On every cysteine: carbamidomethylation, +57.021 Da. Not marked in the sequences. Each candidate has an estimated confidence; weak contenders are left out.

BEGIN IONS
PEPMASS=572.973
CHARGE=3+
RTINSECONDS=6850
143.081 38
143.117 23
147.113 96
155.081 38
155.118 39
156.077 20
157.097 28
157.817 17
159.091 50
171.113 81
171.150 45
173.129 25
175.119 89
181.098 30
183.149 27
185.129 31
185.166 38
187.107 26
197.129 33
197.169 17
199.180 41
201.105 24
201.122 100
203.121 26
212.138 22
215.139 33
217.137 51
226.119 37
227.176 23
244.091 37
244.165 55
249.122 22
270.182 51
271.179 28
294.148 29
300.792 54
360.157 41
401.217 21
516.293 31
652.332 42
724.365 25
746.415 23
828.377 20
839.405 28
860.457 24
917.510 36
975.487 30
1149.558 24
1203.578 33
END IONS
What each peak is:
* 147.113 = y_1 +K
* 294.148 = y_2 +M(ox)
* 652.332 = y_6
* 975.487 = y_9 +SHV
* 724.365 = y_13²⁺
* 171.113 = b_2 +LG
* 270.182 = b_3 +V
* 401.217 = b_4 +M
* 143.117 = a_2
* 360.157 = internal MID
Call: LGVMIDLSHVSVATM(ox)K [0.90]
Mods: oxidation on M15; Elemental formula: C74H129N19O23S2; Calculated monoisotopic mass: 1715.8950 Da; Bond coverage: 7 of 15; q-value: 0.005; From protein: Dipeptidase 1 (Dpep1, P31430); Residues: 206-221; Precursor neutral mass: 1715.897 Da; Residues the ladder does not order: L1-G2, I5-L7, S8-V10, S11-T14

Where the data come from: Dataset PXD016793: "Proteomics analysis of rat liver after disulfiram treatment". Sample organism: Rattus norvegicus. Liver homogenized in sodium deoxycholate buffer, reduced/alkylated (TCEP, chloroacetamide), trypsin digested, SDB-RPS StageTip cleanup; nanoLC C18 120 min gradient, Q Exactive HF-X DDA top20 HCD positive mode; MaxQuant LFQ. Conditions of this sample: strain: Sprague-Dawley; material: liver; treatment: disulfiram; dose: 100 mg/kg body weight; medium: standard diet; time: 12 weeks. enzyme=trypsin. Note that fragmentation was by HCD.